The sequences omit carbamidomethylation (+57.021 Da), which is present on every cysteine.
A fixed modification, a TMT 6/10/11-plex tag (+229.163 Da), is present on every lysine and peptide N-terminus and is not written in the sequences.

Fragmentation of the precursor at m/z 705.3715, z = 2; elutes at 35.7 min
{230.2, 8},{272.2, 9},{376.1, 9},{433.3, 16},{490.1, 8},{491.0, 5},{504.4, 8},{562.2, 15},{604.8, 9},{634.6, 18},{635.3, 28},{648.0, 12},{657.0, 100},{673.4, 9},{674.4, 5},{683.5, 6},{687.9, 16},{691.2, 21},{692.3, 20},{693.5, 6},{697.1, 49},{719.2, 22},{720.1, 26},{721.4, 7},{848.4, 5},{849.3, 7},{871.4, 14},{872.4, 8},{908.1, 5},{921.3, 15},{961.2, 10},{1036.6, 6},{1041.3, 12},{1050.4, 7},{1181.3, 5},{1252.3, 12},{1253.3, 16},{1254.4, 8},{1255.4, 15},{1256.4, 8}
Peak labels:
y(1) +K: 376.1
y(3) +SV: 562.2
y(4) +E: 691.2
b(2) +ME: 490.1
b(4) +ND: 719.2
b(5) +E: 848.4
prec-17^2+: 697.1
First choice: MENDESVK
Match probability: 0.95
Not ruled out: none
Modifications: only the fixed ones
Molecular formula: C53[13C]8H102N12[15N]2O21S
Calculated mass: 1408.7274 Da
Error: +0.8 ppm
Bond coverage: 4 of 7
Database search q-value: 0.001
Taxon: Mus musculus
Order not fixed by the main ion series: M1-E2, N3-D4, S6-V7

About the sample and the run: The study covers Homo sapiens and Mus musculus. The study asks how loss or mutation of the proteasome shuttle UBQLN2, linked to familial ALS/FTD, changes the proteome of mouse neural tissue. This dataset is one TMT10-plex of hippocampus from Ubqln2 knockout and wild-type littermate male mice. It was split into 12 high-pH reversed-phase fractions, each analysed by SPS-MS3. Sample details: material: hippocampus; tmt channels: Ubqln2 knockout and wild type littermates mixed; method: TMT10-plex SPS-MS3, Orbitrap Fusion; fraction: 7. Digestion of the proteins employed trypsin. Acquired with CID fragmentation. MS2 resolution: low (0.5 m/z tolerance).